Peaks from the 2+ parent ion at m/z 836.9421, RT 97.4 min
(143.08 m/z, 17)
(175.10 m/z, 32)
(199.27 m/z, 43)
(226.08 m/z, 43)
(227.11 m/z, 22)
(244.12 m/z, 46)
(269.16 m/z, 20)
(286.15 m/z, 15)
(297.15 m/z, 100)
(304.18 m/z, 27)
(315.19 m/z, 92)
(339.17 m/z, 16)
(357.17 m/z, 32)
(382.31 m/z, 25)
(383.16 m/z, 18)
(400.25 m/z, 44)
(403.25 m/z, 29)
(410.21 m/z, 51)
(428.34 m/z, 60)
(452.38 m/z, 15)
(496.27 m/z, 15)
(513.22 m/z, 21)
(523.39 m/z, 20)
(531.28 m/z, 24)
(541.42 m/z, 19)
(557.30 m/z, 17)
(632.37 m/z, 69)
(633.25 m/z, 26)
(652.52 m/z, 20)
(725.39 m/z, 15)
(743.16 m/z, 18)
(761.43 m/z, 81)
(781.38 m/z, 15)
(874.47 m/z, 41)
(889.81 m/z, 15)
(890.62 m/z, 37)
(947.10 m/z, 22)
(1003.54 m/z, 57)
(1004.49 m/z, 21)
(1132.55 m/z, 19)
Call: AATAILEELETQVER
Probability: 99%
Calculated monoisotopic mass: 1671.8679 Da | Precursor mass error: +1.0 ppm | Matched intensity: 73% | Precursor neutral mass: 1671.870 Da | Residues the ladder does not order: none
Identified fragments: 143.08 [b_2], 175.10 [y_1], 226.08 [b_3-H2O], 244.12 [b_3], 286.15 [y_2-H2O], 297.15 [b_4-H2O], 304.18 [y_2], 315.19 [b_4], 400.25 [a_5], 403.25 [y_3], 410.21 [b_5-H2O], 428.34 [b_5], 513.22 [y_4-H2O or a_6], 523.39 [b_6-H2O], 531.28 [y_4], 541.42 [b_6], 632.37 [y_5], 633.25 [y_5 13C], 761.43 [y_6], 781.38 [b_8-H2O], 874.47 [y_7], 1003.54 [y_8], 1004.49 [y_8 13C], 1132.55 [y_9]

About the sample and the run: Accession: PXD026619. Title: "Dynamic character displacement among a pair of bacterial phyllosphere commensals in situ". Species listed for the study: Rhizobium sp. Leaf68 and Sphingomonas sp. Leaf257. Cleaved with trypsin. Mass spectrometer: Orbitrap Fusion. Fragmentation method: HCD. MS2 resolution: low (0.5 m/z tolerance).